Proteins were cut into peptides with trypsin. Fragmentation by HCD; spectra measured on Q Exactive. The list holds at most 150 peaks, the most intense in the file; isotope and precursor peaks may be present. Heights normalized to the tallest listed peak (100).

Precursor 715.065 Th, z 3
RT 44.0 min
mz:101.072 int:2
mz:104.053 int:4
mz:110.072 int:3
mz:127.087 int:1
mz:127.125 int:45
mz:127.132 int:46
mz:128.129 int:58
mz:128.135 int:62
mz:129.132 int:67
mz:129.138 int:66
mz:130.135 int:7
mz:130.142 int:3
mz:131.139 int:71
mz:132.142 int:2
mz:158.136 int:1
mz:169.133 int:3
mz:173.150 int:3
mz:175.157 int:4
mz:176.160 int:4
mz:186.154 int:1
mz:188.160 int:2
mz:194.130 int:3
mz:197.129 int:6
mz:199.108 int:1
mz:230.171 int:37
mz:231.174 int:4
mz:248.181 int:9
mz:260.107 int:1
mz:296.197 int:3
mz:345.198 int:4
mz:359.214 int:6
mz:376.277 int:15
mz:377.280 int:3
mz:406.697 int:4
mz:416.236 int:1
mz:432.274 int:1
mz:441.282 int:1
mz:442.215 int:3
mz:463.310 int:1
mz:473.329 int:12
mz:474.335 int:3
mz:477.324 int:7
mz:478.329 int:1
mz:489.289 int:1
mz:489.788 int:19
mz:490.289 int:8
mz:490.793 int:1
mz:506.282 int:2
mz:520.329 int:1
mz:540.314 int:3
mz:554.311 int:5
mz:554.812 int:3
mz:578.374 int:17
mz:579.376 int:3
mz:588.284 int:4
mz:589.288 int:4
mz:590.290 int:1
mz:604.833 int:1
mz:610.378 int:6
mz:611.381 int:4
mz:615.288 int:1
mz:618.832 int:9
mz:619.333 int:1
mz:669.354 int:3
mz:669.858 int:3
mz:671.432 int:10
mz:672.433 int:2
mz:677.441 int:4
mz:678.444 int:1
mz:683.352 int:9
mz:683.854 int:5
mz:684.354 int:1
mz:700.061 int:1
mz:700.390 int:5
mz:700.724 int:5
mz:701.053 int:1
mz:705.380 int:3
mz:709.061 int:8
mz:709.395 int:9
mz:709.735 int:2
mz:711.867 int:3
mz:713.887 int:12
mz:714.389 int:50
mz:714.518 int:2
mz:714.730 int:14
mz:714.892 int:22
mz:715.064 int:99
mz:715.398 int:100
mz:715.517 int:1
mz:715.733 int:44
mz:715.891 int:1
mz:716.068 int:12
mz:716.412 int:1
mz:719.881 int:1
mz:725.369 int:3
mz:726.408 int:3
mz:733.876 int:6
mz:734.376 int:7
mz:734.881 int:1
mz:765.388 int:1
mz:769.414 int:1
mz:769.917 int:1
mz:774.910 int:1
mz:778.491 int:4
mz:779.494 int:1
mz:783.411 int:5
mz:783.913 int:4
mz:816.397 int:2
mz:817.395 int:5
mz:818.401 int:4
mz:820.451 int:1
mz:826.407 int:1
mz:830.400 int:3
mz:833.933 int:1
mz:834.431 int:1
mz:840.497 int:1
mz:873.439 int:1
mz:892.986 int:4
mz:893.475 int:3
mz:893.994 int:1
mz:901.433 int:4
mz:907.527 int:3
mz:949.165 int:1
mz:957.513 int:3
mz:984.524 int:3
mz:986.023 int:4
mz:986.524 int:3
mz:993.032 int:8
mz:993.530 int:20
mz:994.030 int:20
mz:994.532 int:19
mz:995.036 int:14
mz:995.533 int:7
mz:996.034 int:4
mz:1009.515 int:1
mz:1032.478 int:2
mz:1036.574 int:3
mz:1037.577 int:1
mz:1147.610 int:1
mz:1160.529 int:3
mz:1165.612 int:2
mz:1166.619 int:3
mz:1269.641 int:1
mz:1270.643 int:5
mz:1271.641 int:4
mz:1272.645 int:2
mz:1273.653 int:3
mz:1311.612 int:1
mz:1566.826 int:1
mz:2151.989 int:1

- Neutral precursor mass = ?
  2142.173 Da, which is the difference m/z − 1.00728 multiplied by 3.

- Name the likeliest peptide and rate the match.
  (tmt)-EFK(tmt)DEEETVTTK(tmt)
Est. probability: 99%
Other contenders: none found

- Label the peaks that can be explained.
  {"127.125": "tag reporter", "127.132": "tag reporter", "128.129": "tag reporter", "128.135": "tag reporter", "129.132": "tag reporter", "129.138": "tag reporter", "130.135": "tag reporter", "130.142": "tag reporter", "131.139": "tag reporter", "132.142": "tag reporter isotope", "230.171": "intact tag", "231.174": "intact tag isotope", "359.214": "b1", "376.277": "y1", "377.280": "y1 isotope", "432.274": "b3 2+", "477.324": "y2", "478.329": "y2 isotope", "489.788": "b4 2+", "490.289": "b4 2+ isotope", "490.793": "b4 2+ 2nd isotope", "506.282": "b2", "554.311": "b5 2+", "554.812": "b5 2+ isotope", "578.374": "y3", "579.376": "y3 isotope", "618.832": "b6 2+", "619.333": "b6 2+ isotope", "677.441": "y4", "678.444": "y4 isotope", "683.352": "b7 2+", "683.854": "b7 2+ isotope", "684.354": "b7 2+ 2nd isotope", "709.061": "precursor-H2O 3+", "709.395": "precursor-H2O 3+ isotope", "709.735": "precursor-H2O 3+ 2nd isotope", "715.064": "precursor 3+", "715.398": "precursor 3+ isotope", "715.733": "precursor 3+ 2nd isotope", "716.068": "precursor 3+ 3rd isotope", "725.369": "b8-NH3 2+", "733.876": "b8 2+", "734.376": "b8 2+ isotope", "734.881": "b8 2+ 2nd isotope", "778.491": "y5", "779.494": "y5 isotope", "783.411": "b9 2+", "783.913": "b9 2+ isotope", "833.933": "b10 2+", "834.431": "b10 2+ isotope", "892.986": "y11 2+", "907.527": "y6", "1036.574": "y7", "1037.577": "y7 isotope", "1147.610": "y8-H2O", "1165.612": "y8"}

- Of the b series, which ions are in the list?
  b1, b2, b3, b4, b5, b6, b7, b8, b9 and b10.